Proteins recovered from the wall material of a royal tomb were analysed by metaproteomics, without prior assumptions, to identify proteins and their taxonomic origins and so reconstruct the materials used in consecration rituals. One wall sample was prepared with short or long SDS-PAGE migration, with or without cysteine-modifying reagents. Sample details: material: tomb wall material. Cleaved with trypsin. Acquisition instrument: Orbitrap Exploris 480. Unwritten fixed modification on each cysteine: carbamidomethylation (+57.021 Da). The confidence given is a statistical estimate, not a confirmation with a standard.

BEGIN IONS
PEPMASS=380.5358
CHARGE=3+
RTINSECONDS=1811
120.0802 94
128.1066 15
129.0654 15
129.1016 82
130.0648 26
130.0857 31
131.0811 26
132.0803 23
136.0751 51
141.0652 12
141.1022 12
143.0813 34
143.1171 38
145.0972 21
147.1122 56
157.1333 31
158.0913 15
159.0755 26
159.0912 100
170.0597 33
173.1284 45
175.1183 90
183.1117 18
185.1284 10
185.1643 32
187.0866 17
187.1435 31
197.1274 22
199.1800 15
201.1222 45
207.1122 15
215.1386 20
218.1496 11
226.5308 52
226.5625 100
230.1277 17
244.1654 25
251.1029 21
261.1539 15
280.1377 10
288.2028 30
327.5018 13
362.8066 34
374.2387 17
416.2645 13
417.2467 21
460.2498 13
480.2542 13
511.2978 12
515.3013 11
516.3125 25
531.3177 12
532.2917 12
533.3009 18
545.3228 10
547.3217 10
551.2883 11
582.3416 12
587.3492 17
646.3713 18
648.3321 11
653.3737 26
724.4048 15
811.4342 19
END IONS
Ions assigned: 129.1016 [y1-H2O]; 130.0857 [y1-NH3]; 131.0811 [y3++]; 143.0813 [b2]; 147.1122 [y1]; 159.0912 [W immonium]; 261.1539 [y3]; 280.1377 [int(AAH)]; 374.2387 [y4]; 511.2978 [y5]; 582.3416 [y6]; 653.3737 [y7]; 724.4048 [y8]; 811.4342 [y9]
Proposed peptide: AAWSAAAHLGGK, probability 0.99
Mods: none; Formula: C51H78N16O14; Theoretical neutral mass: 1138.5883 Da; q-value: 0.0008; Stretches of unproven order: none